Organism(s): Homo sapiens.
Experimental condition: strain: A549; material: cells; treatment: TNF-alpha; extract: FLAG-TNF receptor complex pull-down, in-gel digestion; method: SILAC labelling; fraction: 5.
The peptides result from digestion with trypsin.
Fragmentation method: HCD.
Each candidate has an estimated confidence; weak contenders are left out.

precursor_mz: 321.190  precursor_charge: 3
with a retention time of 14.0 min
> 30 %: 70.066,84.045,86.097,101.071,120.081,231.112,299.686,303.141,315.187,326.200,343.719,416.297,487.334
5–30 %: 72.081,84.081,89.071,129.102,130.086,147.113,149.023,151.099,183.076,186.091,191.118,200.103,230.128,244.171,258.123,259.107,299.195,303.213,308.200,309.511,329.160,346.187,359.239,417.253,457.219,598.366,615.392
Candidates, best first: {"QFAQALRK": "99%"}
PTMs: none
Matched intensity: 64%
Cleavages seen: 7 of 7
Source protein: 6-phosphofructo-2-kinase/fructose-2,6-bisphosphatase 2 (PFKFB2, O60825)
Species: Homo sapiens
Precursor neutral mass: 960.548 Da
Order not shown by the fragments: none
Assignments: 147.113 -> y1; 303.213 -> y2; 416.297 -> y3; 487.334 -> y4; 244.171 -> y4(2+); 615.392 -> y5; 308.200 -> y5(2+); 343.719 -> y6(2+); 417.253 -> y7(2+); 129.102 -> y1-H2O; 130.086 -> y1-NH3; 598.366 -> y5-NH3; 299.686 -> y5-NH3(2+); 258.123 -> b2-H2O; 259.107 -> b2-NH3; 329.160 -> b3-H2O; 457.219 -> b4-H2O; 101.071 -> a1; 315.187 -> prec-H2O(3+); 200.103 -> internal AQ; 84.045 -> immonium Q-NH3; 84.081 -> immonium K-NH3; 86.097 -> immonium L/I; 120.081 -> immonium F